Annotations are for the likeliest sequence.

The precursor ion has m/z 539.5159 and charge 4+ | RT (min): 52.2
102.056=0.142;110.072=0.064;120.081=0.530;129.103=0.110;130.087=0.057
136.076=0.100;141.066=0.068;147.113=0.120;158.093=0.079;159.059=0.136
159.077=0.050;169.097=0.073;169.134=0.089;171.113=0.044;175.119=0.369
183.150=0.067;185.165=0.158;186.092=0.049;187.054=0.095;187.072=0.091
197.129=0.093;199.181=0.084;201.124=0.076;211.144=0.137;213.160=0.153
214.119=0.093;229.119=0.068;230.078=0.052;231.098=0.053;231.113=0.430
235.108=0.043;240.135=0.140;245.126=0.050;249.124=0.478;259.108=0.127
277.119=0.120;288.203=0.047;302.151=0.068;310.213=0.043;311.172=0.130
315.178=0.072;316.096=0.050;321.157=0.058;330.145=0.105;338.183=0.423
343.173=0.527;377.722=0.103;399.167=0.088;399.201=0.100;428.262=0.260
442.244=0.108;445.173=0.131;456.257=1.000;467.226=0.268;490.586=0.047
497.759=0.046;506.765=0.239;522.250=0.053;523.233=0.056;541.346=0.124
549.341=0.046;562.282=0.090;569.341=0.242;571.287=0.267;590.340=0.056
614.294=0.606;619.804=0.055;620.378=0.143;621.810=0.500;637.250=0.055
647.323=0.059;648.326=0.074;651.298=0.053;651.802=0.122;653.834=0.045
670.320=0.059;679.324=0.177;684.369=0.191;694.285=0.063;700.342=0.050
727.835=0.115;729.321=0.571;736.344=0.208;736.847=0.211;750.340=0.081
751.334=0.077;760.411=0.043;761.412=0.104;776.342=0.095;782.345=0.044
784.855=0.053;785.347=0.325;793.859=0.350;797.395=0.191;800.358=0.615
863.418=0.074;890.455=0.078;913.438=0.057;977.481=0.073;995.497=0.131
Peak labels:
y1 +R 175.12
y5^2 377.72
y6^2 +E 442.24
y7^2 +E 506.77
y7^3 338.18
y8^2 +E 571.29
y9^2 +T 621.81
y10^2 +D 679.32
y11^2 +N 736.34
y12^2 +D 793.86
b3 +RGE 343.17
b4 +I 456.26
b5 +I 569.34
b6 +D 684.37
b8 +ND 913.44
y1-NH3 158.09
y4-NH3 590.34
y7-NH3 995.50
y7-H2O^2 497.76
y8-H2O^2 562.28
y10-H2O^2 670.32
y11-NH3^2 727.84
y12-H2O^2 784.86
y12-NH3^2 785.35
a3 315.18
a4 428.26
a5 541.35
int. GE-CO 159.08
int. GE 187.07
int. ID-CO 201.12
int. ID 229.12
int. DN 230.08
int. TE 231.10
immonium E 102.06
immonium F 120.08
immonium Y 136.08
y11^2+i 736.85
Suggested sequence: RGEIIDNDTEEEFYLRR - near certain, 99%
Modified residues: none | Calculated monoisotopic mass: 2154.0342 Da | Precursor error: +0.2 ppm | Explained intensity: 49% | Cleavages seen: 11 of 16 | Neutral mass: 2154.034 Da | Residues the ladder does not order: R1-E3, F13-R16
Probable second peptide in the scan: EFADFEYR (2+, m/z 538.74): b2 277.12, y3 467.23, y4 614.29, y5 729.32, y6 800.36

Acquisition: Sample: Homo sapiens. The peptides result from digestion with trypsin. The fragments were produced by HCD.